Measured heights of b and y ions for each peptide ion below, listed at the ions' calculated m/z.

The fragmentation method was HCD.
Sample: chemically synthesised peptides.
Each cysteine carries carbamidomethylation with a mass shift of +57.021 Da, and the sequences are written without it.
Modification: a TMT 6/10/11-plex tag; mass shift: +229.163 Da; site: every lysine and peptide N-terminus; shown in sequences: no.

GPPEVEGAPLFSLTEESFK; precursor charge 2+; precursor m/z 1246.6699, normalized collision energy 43
(287.192, 100) [b1]
(376.276, 63) [y1]
(384.244, 31) [b2]
(481.297, 2) [b3]
(523.344, 32) [y2]
(610.340, 97) [b4]
(709.408, 31) [b5]
(739.419, 22) [y4]
(838.451, 29) [b6]
(868.461, 13) [y5]
(895.472, 38) [b7]
(966.509, 37) [b8]
(969.509, 16) [y6]
(1063.562, 4) [b9]
(1082.593, 6) [y7]
(1169.625, 9) [y8]
(1176.646, 6) [b10]
(1316.694, 4) [y9]
(1323.715, 3) [b11]
(1410.747, 2) [b12]
(1526.830, 7) [y11]

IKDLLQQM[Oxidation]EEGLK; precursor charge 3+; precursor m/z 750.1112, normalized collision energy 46
(343.254, 10) [b1]
(350.760, 2) [b2++]
(376.276, 30) [y1]
(408.273, 100) [b3++]
(464.815, 21) [b4++]
(489.360, 6) [y2]
(521.357, 13) [b5++]
(546.381, 23) [y3]
(585.387, 12) [b6++]
(649.416, 5) [b7++]
(675.424, 8) [y4]
(700.512, 3) [b2]
(804.466, 6) [y5]
(815.539, 26) [b3]
(928.623, 8) [b4]
(1041.707, 5) [b5]
(1169.766, 3) [b6]

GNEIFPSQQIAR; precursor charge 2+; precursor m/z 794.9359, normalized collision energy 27
(175.119, 43) [y1]
(246.156, 11) [y2]
(287.192, 16) [b1]
(359.240, 6) [y3]
(401.235, 17) [b2]
(487.299, 6) [y4]
(530.277, 66) [b3]
(615.357, 11) [y5]
(643.361, 63) [b4]
(702.389, 4) [y6]
(790.430, 100) [b5]
(799.442, 62) [y7]
(946.510, 32) [y8]
(974.514, 6) [b7]
(1059.595, 16) [y9]
(1102.573, 5) [b8]
(1188.637, 4) [y10]
(1230.632, 6) [b9]
(1302.680, 4) [y11]
(1414.753, 7) [b11]